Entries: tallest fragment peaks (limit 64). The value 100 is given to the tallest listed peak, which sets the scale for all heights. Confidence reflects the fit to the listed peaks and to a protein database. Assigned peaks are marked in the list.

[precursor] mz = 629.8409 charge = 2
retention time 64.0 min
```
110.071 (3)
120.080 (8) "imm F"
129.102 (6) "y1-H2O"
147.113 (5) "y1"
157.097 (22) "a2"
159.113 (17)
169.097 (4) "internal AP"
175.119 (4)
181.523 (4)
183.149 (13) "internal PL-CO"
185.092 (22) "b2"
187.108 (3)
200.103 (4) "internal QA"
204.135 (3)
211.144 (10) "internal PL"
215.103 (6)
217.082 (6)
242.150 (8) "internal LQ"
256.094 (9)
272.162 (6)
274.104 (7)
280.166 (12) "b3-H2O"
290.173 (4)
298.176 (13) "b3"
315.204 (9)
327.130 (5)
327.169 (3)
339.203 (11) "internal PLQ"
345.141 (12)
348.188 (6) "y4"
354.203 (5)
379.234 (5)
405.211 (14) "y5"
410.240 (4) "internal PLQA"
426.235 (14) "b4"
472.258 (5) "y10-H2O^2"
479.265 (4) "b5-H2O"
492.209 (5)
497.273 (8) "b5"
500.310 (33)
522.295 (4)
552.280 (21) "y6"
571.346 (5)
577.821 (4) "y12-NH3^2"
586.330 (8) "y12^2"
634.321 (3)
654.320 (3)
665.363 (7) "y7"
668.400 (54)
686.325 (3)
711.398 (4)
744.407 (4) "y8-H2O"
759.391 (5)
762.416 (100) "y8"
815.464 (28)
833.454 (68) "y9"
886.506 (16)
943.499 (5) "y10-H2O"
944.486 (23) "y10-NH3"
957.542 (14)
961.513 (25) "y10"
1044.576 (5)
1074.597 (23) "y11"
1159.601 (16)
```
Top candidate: SPLQAPLFGGGSK - secure, 99%
Modifications: none; Precursor mass error: -3.6 ppm; Explained intensity: 61%; Observed mass: 1257.667 Da

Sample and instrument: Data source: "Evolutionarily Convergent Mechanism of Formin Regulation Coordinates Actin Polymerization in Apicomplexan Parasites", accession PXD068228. This one is from Toxoplasma gondii ME49. Sample details: strain: ME49; extract: in-gel tryptic digest. Proteolysis was carried out with trypsin. Tandem mass spectra were obtained on Orbitrap Eclipse.